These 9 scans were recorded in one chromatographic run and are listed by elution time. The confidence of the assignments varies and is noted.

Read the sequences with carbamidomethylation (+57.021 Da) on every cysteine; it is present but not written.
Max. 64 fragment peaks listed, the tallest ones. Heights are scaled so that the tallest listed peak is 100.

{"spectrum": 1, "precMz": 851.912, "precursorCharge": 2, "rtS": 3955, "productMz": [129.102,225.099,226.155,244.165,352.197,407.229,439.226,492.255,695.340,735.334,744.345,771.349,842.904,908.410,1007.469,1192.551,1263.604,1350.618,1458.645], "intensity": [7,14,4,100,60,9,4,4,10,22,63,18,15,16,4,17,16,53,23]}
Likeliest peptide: TLHSAGQVHGCFYPK as its M+1 isotope
Probability correct: 0.99
Measured neutral mass: 1701.809 Da (M+1 peak)
Fragment matches:
mz,ion
129.102,y1-H2O
225.099,internal-HS
226.155,y2-H2O
244.165,y2
352.197,b3
407.229,y3
439.226,b4
492.255,b5-H2O
695.340,b7
735.334,y13-H2O 2+
744.345,y13 2+
771.349,y6
842.904,parent-NH3 2+
908.410,y7
1007.469,y8
1192.551,y10
1263.604,y11
1350.618,y12
1458.645,b13

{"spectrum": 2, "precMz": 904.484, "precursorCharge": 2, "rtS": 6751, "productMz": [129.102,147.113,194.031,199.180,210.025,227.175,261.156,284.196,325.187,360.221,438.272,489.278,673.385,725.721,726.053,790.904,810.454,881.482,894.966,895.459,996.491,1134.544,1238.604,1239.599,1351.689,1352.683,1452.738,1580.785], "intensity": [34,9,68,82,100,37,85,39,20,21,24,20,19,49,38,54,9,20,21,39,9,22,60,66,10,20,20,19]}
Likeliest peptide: ILGATIDQNAHAELVNK as its M+1 isotope
Probability correct: 0.90
Measured neutral mass: 1806.953 Da (M+1 peak)
Fragment matches:
mz,ion
129.102,y1-H2O
147.113,y1
199.180,a2
227.175,b2
261.156,y2
284.196,b3
360.221,y3
438.272,b5-H2O
673.385,y6
790.904,y15 2+
881.482,y8
1238.604,y11
1239.599,y11 13C
1351.689,y12
1352.683,y12 13C
1452.738,y13
1580.785,y15

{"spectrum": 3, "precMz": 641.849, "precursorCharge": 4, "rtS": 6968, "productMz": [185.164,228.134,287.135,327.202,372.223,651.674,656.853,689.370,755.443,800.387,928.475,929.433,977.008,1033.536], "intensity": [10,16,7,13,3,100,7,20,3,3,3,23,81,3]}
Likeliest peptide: TAGGIVLPGSAAEKPN(deam)RGEVVAVGTGR
Probability correct: 0.45
Measured neutral mass: 2563.367 Da
Fragment matches:
mz,ion
228.134,internal-GGI
287.135,b4
327.202,internal-GGIV
651.674,y20 3+
656.853,y13 2+
689.370,y21 3+
928.475,y19 2+
977.008,y20 2+
1033.536,y21 2+

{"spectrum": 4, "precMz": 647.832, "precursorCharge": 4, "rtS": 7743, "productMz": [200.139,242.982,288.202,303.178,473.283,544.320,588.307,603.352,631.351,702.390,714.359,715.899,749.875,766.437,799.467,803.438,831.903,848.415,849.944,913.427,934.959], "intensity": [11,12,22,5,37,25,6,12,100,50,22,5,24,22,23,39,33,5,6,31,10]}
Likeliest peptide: LKRDPVWAATCEAAGSATASAAQVR as its M+1 isotope
Probability correct: 0.90
Measured neutral mass: 2587.299 Da (M+1 peak)
Fragment matches:
mz,ion
473.283,y4
544.320,y5
631.351,y6
702.390,y7
714.359,b12 2+
749.875,b13 2+
803.438,y8
848.415,b16-H2O 2+
934.959,b18-NH3 2+

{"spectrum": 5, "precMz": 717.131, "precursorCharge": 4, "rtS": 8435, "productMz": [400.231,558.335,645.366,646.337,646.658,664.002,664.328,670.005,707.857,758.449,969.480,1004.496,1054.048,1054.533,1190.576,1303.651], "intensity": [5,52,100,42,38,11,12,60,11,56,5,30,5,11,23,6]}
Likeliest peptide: EAAIHQQIHSQIGHVSAEAVLSGGGLVR as its M+1 isotope
Probability correct: 0.30
Alternative assignments: EAAIHQ(deam)QIHSQIGHVSAEAVLSGGGLVR - 0.05; EAAIHQ(deam)QIHSQIGHVSAEAVISGGGLVR - 0.05; EAAIHQQIHSQ(deam)IGHVSAEAVLSGGGLVR - 0.05
Measured neutral mass: 2864.495 Da (M+1 peak)
Fragment matches for the leading candidate:
mz,ion
558.335,y6
645.366,y7
670.005,b19 3+
758.449,y8
1004.496,b19 2+
1054.048,b20 2+

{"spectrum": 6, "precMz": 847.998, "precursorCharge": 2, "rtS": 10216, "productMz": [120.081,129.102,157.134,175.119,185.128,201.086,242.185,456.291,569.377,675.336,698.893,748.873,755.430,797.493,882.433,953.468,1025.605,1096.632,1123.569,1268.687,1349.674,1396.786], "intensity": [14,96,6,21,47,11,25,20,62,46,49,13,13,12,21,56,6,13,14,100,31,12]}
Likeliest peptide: ALLKGDAEVLDLPAIR as its M+1 isotope
Probability correct: 0.99
Measured neutral mass: 1693.981 Da (M+1 peak)
Fragment matches:
mz,ion
157.134,a2
175.119,y1
185.128,b2
201.086,internal-AE
242.185,internal-LK
456.291,y4
569.377,y5
698.893,y13 2+
755.430,y14 2+
797.493,y7
1025.605,y9
1096.632,y10
1268.687,y12
1396.786,y13

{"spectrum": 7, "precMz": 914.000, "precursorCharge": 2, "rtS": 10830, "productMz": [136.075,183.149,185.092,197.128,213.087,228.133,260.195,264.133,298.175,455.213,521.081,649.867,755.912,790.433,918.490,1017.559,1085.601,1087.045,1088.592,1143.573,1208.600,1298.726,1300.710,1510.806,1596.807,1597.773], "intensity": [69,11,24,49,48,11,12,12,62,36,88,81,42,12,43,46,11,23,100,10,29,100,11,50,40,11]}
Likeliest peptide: LTTPDPIAVQSTLNDLK as its M+1 isotope
Probability correct: 0.75
Alternative assignments: LTTPDPLAVQSTLNDLK as its M+1 isotope - 0.10
Measured neutral mass: 1825.985 Da (M+1 peak)
Fragment matches for the leading candidate:
mz,ion
185.092,internal-PD-CO
197.128,b2-H2O
213.087,internal-PD
228.133,internal-VQ
260.195,y2
298.175,b3-H2O
649.867,y12 2+
755.912,y14 2+
790.433,y7
918.490,y8
1017.559,y9
1088.592,y10
1298.726,y12
1510.806,y14

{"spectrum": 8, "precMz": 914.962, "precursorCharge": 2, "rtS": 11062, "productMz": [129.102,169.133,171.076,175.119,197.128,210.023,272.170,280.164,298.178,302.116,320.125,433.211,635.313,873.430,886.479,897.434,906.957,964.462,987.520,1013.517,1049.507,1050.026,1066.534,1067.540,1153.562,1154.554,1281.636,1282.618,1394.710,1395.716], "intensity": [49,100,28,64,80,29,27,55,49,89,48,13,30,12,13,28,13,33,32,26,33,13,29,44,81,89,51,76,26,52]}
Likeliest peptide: STMILQSGLNFPYAER as its M+2 isotope
Probability correct: 0.90
Measured neutral mass: 1827.909 Da (M+2 peak)
Fragment matches:
mz,ion
171.076,b2-H2O
175.119,y1
302.116,b3-H2O
320.125,b3
433.211,b4
635.313,y5
1049.507,y9-NH3
1066.534,y9
1067.540,y9 13C
1153.562,y10
1281.636,y11
1394.710,y12
1395.716,y12 13C

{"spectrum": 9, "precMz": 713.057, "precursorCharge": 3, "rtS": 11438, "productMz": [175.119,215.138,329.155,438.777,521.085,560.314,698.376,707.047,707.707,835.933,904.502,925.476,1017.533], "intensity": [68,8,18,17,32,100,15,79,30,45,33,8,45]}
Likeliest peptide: RGDVLFTIDQDRFTLALR as its M+1 isotope
Probability correct: 0.60
Measured neutral mass: 2136.149 Da (M+1 peak)
Fragment matches:
mz,ion
175.119,y1
215.138,internal-TI
329.155,b3
438.777,y7 2+
560.314,y9 2+
707.047,parent-NH3 3+
904.502,y15 2+
1017.533,b9

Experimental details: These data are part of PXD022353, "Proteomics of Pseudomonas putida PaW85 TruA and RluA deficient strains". Sampled organism(s): Pseudomonas putida KT2440. Experimental condition: strain: PaW85 (KT2440 isogenic); material: whole cells; genotype: wild type; medium: M9 glucose + casamino acids; time: mid-log phase. The digestion used trypsin. Source instrument: LTQ Orbitrap XL.